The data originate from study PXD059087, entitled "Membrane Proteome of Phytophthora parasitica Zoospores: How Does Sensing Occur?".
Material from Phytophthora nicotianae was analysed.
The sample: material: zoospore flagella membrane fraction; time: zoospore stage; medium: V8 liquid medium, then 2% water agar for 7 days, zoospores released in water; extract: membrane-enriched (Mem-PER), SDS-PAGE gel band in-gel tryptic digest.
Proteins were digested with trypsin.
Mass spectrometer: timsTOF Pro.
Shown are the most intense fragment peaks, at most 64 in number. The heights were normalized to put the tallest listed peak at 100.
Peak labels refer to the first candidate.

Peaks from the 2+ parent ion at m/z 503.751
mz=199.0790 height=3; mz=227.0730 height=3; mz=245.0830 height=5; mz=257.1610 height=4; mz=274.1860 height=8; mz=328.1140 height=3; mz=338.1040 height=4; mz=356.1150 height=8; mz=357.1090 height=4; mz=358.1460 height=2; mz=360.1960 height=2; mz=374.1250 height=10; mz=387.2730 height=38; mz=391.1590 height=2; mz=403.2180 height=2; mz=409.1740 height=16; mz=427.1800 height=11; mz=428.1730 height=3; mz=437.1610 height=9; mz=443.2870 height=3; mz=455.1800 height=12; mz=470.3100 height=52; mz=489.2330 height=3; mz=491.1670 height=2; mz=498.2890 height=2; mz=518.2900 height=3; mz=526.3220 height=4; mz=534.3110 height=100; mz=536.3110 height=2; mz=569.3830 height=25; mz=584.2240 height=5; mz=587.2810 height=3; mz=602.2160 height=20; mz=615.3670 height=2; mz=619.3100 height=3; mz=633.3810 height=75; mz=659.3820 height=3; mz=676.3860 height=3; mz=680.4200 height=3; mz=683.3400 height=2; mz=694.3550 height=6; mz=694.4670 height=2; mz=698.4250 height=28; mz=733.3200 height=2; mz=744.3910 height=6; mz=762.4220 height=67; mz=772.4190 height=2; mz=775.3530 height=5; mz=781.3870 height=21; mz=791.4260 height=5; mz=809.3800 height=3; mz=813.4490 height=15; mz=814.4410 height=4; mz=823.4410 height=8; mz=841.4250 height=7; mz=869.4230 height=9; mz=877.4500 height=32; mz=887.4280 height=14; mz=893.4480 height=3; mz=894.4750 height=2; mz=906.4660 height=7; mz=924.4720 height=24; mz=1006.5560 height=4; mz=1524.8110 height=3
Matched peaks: 274.1860 y(2); 387.2730 y(3); 534.3110 y(4); 633.3810 y(5); 762.4220 y(6); 877.4500 y(7); 245.0830 b(2); 374.1250 b(3); 733.3200 b(6); 257.1610 y(2)-NH3; 470.3100 y(4)-CH4SO; 569.3830 y(5)-CH4SO; 698.4250 y(6)-CH4SO; 813.4490 y(7)-CH4SO; 356.1150 b(3)-H2O; 455.1800 b(4)-H2O; 602.2160 b(5)-H2O; 360.1960 int VM(+15.99)I
Interpretation: EDEVM(+15.99)IVR (prob. 99%)
Mods: oxidation on M5; Explained intensity: 68%; Stretches of unproven order: V7-R8